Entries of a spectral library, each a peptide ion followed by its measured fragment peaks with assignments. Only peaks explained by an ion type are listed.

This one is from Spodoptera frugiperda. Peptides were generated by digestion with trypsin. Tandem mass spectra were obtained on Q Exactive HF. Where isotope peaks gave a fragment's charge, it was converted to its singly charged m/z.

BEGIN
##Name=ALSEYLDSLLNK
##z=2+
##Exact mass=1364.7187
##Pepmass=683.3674
质荷比	相对强度	归属
129.10	18	y1-H2O
130.09	3	y1-NH3
136.08	25	Y immonium
147.11	6	y1
157.13	100	a2
183.11	3	internal LS-H2O
185.13	51	b2
189.09	11	internal SE-CO
199.07	5	internal SE-H2O
201.12	8	internal LS
217.08	19	internal SE
243.15	4	y2-H2O
244.13	6	y2-NH3
254.15	12	b3-H2O
261.16	27	y2
272.16	10	b3
298.14	14	internal LDS-H2O
316.15	10	internal LDS
357.21	2	y3-NH3
374.24	19	y3
380.14	16	internal SEY
383.19	5	b4-H2O
392.18	5	internal YLD
401.20	4	b4
429.23	7	internal LDSL
479.21	5	internal YLDS
487.32	6	y4
493.23	3	internal LSEY
574.36	25	y5
689.38	28	y6
802.47	19	y7
965.53	25	y8
1094.57	7	y9
1181.61	24	y10
END
Posterior probability: 0.99

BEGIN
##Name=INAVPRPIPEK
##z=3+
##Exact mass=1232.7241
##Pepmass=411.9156
质荷比	相对强度	归属
86.10	100	L/I immonium
87.06	2	N immonium
129.10	11	y1-H2O
130.09	11	y1-NH3
143.12	13	internal AV-CO
147.11	15	y1
158.09	11	internal NA-CO
171.11	4	internal AV
186.09	14	internal NA
199.11	2	internal PE-CO
211.11	3	b2-NH3
227.10	4	internal PE
228.13	5	b2
254.16	3	internal PR
276.15	2	y2
285.16	6	internal NAV
373.21	13	y3
464.30	3	internal PRPI
690.39	7	internal PRPIPE
720.45	6	a7
731.42	3	b7-NH3
748.45	6	b7
819.47	2	y7-NH3
836.50	42	y7
935.57	3	y8
END
Posterior probability: 0.99